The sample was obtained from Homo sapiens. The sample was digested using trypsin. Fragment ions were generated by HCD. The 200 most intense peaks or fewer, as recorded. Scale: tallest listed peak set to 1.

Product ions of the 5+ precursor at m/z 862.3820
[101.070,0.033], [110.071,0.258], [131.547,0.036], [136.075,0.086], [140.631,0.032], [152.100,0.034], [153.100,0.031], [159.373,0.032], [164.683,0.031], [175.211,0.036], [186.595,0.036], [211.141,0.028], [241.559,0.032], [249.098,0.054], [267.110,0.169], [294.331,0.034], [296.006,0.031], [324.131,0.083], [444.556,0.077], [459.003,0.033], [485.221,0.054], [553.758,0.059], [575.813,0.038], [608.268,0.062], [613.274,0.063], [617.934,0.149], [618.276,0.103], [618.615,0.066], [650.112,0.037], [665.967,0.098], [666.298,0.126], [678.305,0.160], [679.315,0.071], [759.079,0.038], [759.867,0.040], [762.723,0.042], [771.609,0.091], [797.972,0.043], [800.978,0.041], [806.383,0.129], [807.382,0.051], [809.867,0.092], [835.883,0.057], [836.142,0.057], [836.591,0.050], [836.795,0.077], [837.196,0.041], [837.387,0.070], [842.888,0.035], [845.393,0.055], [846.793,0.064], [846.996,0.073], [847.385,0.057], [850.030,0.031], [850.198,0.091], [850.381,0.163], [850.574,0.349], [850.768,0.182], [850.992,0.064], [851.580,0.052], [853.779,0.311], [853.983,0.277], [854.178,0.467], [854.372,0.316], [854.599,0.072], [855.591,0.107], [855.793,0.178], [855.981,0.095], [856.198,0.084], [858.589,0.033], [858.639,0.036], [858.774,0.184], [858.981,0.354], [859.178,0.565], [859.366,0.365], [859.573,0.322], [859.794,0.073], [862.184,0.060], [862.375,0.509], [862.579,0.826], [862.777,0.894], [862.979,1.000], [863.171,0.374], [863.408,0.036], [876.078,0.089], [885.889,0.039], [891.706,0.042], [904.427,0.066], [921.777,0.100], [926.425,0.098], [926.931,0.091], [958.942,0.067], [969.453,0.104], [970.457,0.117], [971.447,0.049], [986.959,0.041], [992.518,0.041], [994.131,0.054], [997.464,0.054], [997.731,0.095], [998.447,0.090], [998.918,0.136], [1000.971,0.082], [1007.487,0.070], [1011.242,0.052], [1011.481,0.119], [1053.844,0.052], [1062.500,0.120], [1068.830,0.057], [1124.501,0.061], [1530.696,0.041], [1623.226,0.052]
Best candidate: EHGHFSSLSQDSAYHSGIQSRGSPHSSSSYHYQSEGTER selected as M+1
Match probability: 0.55
Interpreted peaks:
859.178,precursor-NH3^5 2nd isotope
858.981,precursor-NH3^5 isotope
110.071,imm H
858.774,precursor-NH3^5
267.110,b_2
678.305,y_6
617.934,y_16+++
806.383,y_7
666.298,y_18+++ isotope
970.457,y_8 isotope
969.453,y_8
665.967,y_18+++
926.425,b_26+++
998.447,y_18++
136.075,imm Y
324.131,b_3
613.274,b_11++
608.268,b_5
862.184,precursor^5
553.758,y_9++
249.098,b_2-H2O
485.221,y_8++
807.382,y_7 isotope
885.889,b_16++
858.589,precursor-H2O^5
101.070,imm Q